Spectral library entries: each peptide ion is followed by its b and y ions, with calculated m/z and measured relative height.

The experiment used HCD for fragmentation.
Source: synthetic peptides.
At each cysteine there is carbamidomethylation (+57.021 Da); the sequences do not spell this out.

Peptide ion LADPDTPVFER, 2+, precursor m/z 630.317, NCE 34
175.119, 214 (y1)
185.128, 426 (b2)
300.155, 335 (b3)
304.162, 43 (y2)
324.179, 86 (y5++)
374.703, 38 (y6++)
397.208, 9 (b4)
451.230, 132 (y3)
480.743, 356 (y8++)
512.235, 14 (b5)
538.256, 39 (y9++)
550.298, 92 (y4)
613.283, 28 (b6)
647.351, 999 (y5)
748.399, 574 (y6)
863.426, 279 (y7)
960.479, 900 (y8)
1075.505, 174 (y9)
1146.543, 82 (y10)

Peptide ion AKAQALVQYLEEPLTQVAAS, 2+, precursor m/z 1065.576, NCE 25
177.087, 26 (y2)
200.139, 18 (b2)
347.193, 68 (y4)
399.235, 53 (b4)
470.272, 85 (b5)
475.251, 118 (y5)
576.299, 103 (y6)
583.356, 180 (b6)
682.425, 452 (b7)
721.388, 61 (b13++)
777.930, 28 (b14++)
786.436, 612 (y8)
810.483, 254 (b8)
828.454, 149 (b15++)
892.483, 528 (b16++)
915.478, 181 (y9)
942.017, 999 (b17++)
973.547, 263 (b9)
977.536, 706 (b18++)
1013.054, 593 (b19++)
1044.521, 82 (y10)
1086.631, 267 (b10)
1157.605, 90 (y11)
1215.673, 242 (b11)
1320.668, 74 (y12)
1344.716, 743 (b12)
1448.727, 83 (y13)
1554.853, 120 (b14)
1655.900, 100 (b15)

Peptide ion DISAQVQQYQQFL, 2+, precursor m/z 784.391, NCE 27
132.102, 226 (y1)
229.118, 472 (b2)
279.170, 999 (y2)
316.150, 188 (b3)
387.187, 75 (b4)
407.229, 246 (y3)
515.246, 517 (b5)
535.287, 100 (y4)
614.314, 588 (b6)
742.373, 199 (b7)
870.432, 225 (b8)
954.468, 207 (y7)
1033.495, 339 (b9)
1161.553, 163 (b10)
1289.612, 141 (b11)

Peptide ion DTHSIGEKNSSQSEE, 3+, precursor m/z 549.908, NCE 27
148.060, 999 (y1)
217.082, 218 (b2)
277.103, 78 (y2)
354.141, 56 (b3)
364.135, 81 (y3)
441.173, 85 (b4)
535.249, 101 (b10++)
554.257, 121 (b5)
578.765, 116 (b11++)
611.278, 32 (b6)
642.794, 310 (b12++)
686.310, 231 (b13++)
740.321, 178 (b7)
750.832, 370 (b14++)

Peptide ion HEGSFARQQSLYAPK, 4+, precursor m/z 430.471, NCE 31
147.113, 240 (y1)
239.637, 49 (y4++)
244.166, 999 (y2)
267.109, 251 (b2)
315.203, 232 (y3)
324.130, 21 (b3)
376.844, 19 (b10+++)
411.162, 187 (b4)
457.217, 145 (b8++)
478.266, 463 (y4)
521.247, 382 (b9++)
545.804, 16 (y9++)
558.231, 95 (b5)
564.763, 347 (b10++)
581.322, 53 (y10++)
591.350, 94 (y5)
621.305, 44 (b11++)
678.382, 44 (y6)

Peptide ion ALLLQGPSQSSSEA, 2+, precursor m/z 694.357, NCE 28
185.128, 489 (b2)
219.098, 147 (y2)
298.213, 999 (b3)
306.130, 123 (y3)
393.162, 51 (y4)
411.297, 316 (b4)
480.194, 70 (y5)
539.355, 264 (b5)
596.377, 119 (b6)
608.252, 52 (y6)
693.429, 11 (b7)
695.284, 13 (y7)
780.461, 37 (b8)
792.337, 141 (y8)
849.358, 450 (y9)
908.520, 119 (b9)
995.552, 93 (b10)
1082.584, 56 (b11)
1090.501, 79 (y11)
1169.616, 61 (b12)

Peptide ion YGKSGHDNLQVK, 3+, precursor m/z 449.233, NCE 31
147.113, 330 (y1)
221.092, 97 (b2)
246.181, 145 (y2)
315.653, 72 (b6++)
373.167, 83 (b7++)
374.240, 40 (y3)
427.230, 173 (y7++)
430.188, 152 (b8++)
455.741, 67 (y8++)
486.730, 117 (b9++)
487.324, 73 (y4)
499.257, 435 (y9++)
550.760, 154 (b10++)
563.304, 166 (y10++)
591.815, 999 (y11++)
600.294, 26 (b11++)
601.367, 139 (y5)
630.299, 22 (b6)
716.394, 242 (y6)
745.326, 23 (b7)
853.453, 39 (y7)
910.474, 54 (y8)
972.453, 34 (b9)
997.506, 114 (y9)
1100.512, 20 (b10)

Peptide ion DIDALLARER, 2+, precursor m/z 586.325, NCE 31
175.119, 233 (y1)
229.118, 91 (b2)
304.162, 30 (y2)
322.696, 24 (y5++)
344.145, 147 (b3)
379.238, 32 (y6++)
414.756, 999 (y7++)
415.182, 180 (b4)
460.263, 13 (y3)
472.270, 102 (y8++)
528.266, 79 (b5)
528.812, 750 (y9++)
531.300, 56 (y4)
641.350, 17 (b6)
644.384, 73 (y5)
757.468, 42 (y6)
828.505, 32 (y7)
868.489, 33 (b8)
943.532, 57 (y8)
997.531, 144 (b9)

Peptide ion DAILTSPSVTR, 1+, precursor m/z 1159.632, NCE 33
175.119, 229 (y1)
276.167, 28 (y2)
300.155, 160 (b3)
413.239, 81 (b4)
514.287, 30 (b5)
559.320, 178 (y5)
646.352, 98 (y6)
1044.605, 999 (y10)

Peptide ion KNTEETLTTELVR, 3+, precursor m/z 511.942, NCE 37
175.119, 523 (y1)
243.145, 108 (b2)
274.187, 166 (y2)
344.193, 122 (b3)
352.167, 24 (b6++)
387.271, 572 (y3)
459.232, 21 (b8++)
473.235, 130 (b4)
516.314, 652 (y4)
574.278, 61 (b10++)
602.278, 219 (b5)
617.362, 946 (y5)
680.354, 26 (b12++)
703.326, 384 (b6)
718.409, 999 (y6)
816.410, 124 (b7)
831.493, 91 (y7)
917.457, 19 (b8)